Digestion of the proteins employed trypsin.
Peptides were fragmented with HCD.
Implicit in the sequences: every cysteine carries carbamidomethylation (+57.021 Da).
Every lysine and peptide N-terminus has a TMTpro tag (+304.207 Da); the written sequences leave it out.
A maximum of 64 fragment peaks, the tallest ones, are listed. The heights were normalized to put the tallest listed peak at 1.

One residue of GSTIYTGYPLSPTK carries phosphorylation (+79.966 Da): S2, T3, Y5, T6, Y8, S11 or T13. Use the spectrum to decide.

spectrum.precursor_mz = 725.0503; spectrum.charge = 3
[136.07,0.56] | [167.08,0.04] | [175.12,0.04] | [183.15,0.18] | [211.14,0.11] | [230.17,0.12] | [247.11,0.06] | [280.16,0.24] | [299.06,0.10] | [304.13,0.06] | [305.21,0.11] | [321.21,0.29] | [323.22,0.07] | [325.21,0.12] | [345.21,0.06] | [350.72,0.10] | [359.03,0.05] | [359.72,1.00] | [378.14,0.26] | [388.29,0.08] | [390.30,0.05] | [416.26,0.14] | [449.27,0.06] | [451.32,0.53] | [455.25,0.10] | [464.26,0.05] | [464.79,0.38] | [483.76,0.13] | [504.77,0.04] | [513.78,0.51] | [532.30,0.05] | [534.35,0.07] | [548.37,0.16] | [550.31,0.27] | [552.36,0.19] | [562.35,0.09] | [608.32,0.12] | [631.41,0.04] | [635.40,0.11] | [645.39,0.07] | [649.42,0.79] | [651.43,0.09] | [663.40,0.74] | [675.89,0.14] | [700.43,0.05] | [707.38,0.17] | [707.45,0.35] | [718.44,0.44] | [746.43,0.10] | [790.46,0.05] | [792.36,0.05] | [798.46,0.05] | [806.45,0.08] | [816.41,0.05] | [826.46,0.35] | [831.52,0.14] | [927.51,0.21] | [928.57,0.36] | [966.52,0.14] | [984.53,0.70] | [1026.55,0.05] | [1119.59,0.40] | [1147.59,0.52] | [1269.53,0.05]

GSTIYTGYPLS(ph)PTK, with S11 as the site. The assignment to S11 agrees with y3^2+ at 325.21, y2 at 552.36 and y3 at 649.42, while the assignment to T13 does not. With the modification on S11 there is a fit to y6^2+ at 513.78, y4 at 816.41 and b8 at 1147.59; with it on Y8 there is not. What is seen for y6^2+ at 513.78, b7 at 984.53 and b8 at 1147.59 fits S11 and does not fit T6.

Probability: 99%
Peak labels:
136.07: Y immonium
183.15: int PL-28
211.14: int PL
305.21: intact tag
325.21: y3^2+
359.72: y4-98^2+
378.14: int PLS(ph)
416.26: y5-98^2+
449.27: b2
451.32: y1
464.79: y6-98^2+
504.77: y6-18^2+
513.78: y6^2+
532.30: b3-18
534.35: y2-18
550.31: b3
552.36: y2
631.41: y3-18
635.40: a4
645.39: b4-18
649.42: y3
663.40: b4
718.44: y4-98
798.46: a5
816.41: y4
826.46: b5
831.52: y5-98
927.51: b6
928.57: y6-98
966.52: b7-18
984.53: b7
1026.55: y6
1119.59: a8
1147.59: b8